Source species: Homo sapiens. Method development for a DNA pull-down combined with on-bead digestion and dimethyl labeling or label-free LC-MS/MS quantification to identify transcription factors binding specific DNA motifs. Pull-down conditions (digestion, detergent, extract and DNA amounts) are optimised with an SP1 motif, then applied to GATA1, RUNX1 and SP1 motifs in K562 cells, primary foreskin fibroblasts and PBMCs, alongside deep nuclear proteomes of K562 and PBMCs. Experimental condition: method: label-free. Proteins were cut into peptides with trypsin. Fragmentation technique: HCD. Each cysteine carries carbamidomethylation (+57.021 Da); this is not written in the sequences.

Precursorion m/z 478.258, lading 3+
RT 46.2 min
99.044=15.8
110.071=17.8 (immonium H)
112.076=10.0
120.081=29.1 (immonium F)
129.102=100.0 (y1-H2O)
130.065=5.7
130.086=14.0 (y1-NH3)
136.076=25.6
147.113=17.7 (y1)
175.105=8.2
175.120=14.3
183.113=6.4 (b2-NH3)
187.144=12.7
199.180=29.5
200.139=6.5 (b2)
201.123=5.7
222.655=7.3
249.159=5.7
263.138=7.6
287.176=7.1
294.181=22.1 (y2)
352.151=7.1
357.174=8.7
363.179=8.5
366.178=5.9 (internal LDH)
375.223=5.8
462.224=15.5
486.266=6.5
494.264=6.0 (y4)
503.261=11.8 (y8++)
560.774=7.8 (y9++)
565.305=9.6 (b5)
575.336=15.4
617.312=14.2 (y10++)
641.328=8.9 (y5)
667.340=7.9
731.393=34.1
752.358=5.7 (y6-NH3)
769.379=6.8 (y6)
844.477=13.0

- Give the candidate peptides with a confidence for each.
  AKLDHVQFAEFK (confident, 99%)